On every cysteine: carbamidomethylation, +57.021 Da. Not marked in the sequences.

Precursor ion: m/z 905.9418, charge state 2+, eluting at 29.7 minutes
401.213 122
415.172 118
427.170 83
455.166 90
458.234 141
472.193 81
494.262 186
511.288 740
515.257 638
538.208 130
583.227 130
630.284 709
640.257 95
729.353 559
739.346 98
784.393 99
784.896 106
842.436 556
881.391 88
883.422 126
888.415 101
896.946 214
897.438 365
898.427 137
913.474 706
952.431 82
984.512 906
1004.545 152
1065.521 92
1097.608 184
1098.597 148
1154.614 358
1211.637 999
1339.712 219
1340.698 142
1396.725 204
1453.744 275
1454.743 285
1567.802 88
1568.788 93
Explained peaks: 401.213: y3 +PER, 458.234: y4 +G, 515.257: y5 +G, 630.284: y6 +D, 729.353: y7 +V, 842.436: y8 +L, 913.474: y9 +A, 984.512: y10 +A, 1154.614: y12 +GL, 1211.637: y13 +G, 1396.725: y15 +GQ, 1453.744: y16 +G, 784.393: y17 2+ +N, 415.172: b4, 472.193: b5 +G, 455.166: b5-NH3, 583.227: b6-NH3, 881.391: b10-NH3, 952.431: b11-NH3, 1065.521: b12-NH3, 896.946: precursor-H2O 2+, 897.438: precursor-NH3 2+, 784.896: y17 2+ 13C, 1454.743: y16 13C
Best match: GWNGGQGGLAALVDGGPER - 98%
Mods: none
Precursor mass error: -3.7 ppm
Bonds covered: 14 of 18
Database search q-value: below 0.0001
From protein: arsenite-transporting ATPase (MXAN_4294, Q1D4F4)

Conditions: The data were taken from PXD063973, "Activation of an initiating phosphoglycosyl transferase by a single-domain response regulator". Material from Myxococcus xanthus DK 1622 was analysed. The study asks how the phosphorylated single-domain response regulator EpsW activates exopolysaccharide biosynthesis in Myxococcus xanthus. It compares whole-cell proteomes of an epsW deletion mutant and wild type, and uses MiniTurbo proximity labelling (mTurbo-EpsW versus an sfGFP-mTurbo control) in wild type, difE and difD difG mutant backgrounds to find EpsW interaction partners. Sample details: strain: DK1622 background; material: cells. The enzyme used for digestion was trypsin. Spectra were recorded on Orbitrap Exploris 480 using HCD fragmentation.